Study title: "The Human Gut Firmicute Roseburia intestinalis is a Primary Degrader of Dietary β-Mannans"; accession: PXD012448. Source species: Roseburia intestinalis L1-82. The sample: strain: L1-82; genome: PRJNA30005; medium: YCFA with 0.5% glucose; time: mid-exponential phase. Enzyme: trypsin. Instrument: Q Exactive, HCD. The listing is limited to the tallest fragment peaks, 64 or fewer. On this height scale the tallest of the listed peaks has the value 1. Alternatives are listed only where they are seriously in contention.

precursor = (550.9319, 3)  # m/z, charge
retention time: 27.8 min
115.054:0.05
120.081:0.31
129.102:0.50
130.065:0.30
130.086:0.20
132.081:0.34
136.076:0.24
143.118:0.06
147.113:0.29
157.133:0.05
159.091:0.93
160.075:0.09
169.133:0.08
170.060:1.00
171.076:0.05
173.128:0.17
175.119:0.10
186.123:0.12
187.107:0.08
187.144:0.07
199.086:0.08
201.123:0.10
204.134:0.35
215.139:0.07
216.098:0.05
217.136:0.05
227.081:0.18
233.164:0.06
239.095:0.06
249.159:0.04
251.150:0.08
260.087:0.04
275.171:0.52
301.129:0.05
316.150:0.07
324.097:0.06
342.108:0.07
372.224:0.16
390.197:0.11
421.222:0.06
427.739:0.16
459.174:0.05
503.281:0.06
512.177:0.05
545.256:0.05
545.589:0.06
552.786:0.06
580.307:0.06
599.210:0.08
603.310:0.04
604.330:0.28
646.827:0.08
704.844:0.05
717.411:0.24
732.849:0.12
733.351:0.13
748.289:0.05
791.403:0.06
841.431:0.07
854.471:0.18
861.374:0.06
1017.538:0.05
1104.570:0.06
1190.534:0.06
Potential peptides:
* WGDSTSYHLTLDAGK: 99%
Modified residues: none
Molecular formula: C73H107N19O25
Error: +3.2 ppm
Protein: Cytidylate kinase (cmk_3, C7GEB5)
Residues: 174-188
Marked peaks: 147.11: y1, 204.13: y2, 275.17: y3, 390.20: y4, 503.28: y5, 604.33: y6, 717.41: y7, 854.47: y8, 427.74: y8^2, 1017.54: y9, 1104.57: y10, 552.79: y10^2, 603.31: y11^2, 646.83: y12^2, 732.85: y14^2, 129.10: y1-H2O, 130.09: y1-NH3, 186.12: y2-H2O, 187.11: y2-NH3, 545.26: precursor-NH3^3, 187.14: internal-LT-CO, 215.14: internal-LT, 251.15: internal-HL, 260.09: internal-GDS, 301.13: internal-YH, 136.08: Y immonium, 159.09: W immonium, 545.59: precursor-NH3^3 13C, 733.35: y14^2 13C